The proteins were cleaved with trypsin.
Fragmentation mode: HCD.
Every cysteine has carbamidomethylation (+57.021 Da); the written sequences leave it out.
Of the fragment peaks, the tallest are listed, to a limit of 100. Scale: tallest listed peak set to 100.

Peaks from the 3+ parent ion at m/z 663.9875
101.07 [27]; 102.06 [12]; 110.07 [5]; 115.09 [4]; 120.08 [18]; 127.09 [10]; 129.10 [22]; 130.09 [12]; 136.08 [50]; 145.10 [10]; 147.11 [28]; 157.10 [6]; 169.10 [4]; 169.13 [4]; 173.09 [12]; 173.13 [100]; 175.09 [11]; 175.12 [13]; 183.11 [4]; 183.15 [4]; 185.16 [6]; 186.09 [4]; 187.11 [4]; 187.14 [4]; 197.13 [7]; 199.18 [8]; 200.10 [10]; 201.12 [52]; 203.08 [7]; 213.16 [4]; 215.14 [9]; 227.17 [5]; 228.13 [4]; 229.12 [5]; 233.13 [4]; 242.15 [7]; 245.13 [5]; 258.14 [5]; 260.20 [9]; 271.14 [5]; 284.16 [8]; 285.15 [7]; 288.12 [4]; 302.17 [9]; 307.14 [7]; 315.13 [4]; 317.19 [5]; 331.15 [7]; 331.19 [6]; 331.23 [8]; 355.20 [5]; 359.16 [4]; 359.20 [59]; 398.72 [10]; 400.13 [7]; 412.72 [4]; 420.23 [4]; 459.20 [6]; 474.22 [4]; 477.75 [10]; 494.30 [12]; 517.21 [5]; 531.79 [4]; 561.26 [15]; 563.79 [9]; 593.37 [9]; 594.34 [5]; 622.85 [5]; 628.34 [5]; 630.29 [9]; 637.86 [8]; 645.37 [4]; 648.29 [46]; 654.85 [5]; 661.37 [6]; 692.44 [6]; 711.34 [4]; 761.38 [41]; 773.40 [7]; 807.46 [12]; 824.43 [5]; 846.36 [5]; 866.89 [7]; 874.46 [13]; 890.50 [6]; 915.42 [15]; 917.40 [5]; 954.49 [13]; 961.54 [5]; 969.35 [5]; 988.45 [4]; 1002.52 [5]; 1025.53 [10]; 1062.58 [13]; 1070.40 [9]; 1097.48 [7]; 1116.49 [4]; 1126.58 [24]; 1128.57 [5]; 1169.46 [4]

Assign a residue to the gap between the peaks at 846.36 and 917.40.
Here the gap is 71.04, a match for alanine (A) with its residue mass of 71.04.

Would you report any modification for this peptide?
Yes, as follows: deamidation on Q8.

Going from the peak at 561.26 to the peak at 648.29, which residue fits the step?
The two peaks differ by 87.03; this matches serine (S), residue mass 87.03.

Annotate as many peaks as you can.
101.07 immonium Q, 175.09 a(2), 175.12 y(1), 203.08 b(2), 245.13 y(2)-17, 271.14 int AAQ, 288.12 int SQ[Deamidated]A, 315.13 int QAD, 331.15 b(3), 359.16 int SQ[Deamidated]AA, 359.20 y(3), 474.22 y(4), 517.21 b(5), 561.26 y(5), 563.79 y(11)-18(2+), 630.29 b(6), 648.29 y(6), 761.38 y(7), 846.36 b(8), 874.46 y(8), 917.40 b(9), 988.45 b(10), 1002.52 y(9), 1116.49 b(11), 1126.58 y(11)-18

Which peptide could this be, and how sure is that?
AMQADISQ[Deamidated]AAQILSSDPSR
Confidence: very high
Also possible: nothing close

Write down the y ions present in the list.
y1, y3, y4, y5, y6, y7, y8 and y9.

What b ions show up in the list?
b2, b3, b5, b6, b8, b9, b10 and b11.

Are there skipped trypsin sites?
There are none.